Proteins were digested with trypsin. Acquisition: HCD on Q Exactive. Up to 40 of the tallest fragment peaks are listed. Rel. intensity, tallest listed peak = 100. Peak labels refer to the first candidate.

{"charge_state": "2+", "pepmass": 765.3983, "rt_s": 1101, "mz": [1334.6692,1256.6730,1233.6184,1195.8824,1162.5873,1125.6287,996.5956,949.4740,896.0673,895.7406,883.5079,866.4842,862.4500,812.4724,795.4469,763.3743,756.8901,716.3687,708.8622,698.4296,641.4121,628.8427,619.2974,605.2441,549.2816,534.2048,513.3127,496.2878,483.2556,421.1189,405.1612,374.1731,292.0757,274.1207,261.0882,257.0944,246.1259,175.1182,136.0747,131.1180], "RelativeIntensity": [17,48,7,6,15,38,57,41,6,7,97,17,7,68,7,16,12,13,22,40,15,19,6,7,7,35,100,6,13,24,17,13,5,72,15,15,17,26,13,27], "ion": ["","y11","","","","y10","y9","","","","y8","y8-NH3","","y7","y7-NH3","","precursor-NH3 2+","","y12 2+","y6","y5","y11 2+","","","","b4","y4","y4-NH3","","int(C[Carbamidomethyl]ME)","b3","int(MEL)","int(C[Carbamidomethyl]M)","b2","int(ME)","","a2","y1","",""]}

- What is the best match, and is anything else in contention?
  1. LC[Carbamidomethyl]MELANGKPQIR: 0.99

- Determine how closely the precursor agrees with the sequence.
  Taking 765.4000 as the calculated m/z, the error equals -2.2 ppm.

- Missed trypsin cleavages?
  None present.

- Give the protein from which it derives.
  ADAMTS-like protein 2 (Adamtsl2, Q7TSK7), residues 826 to 838.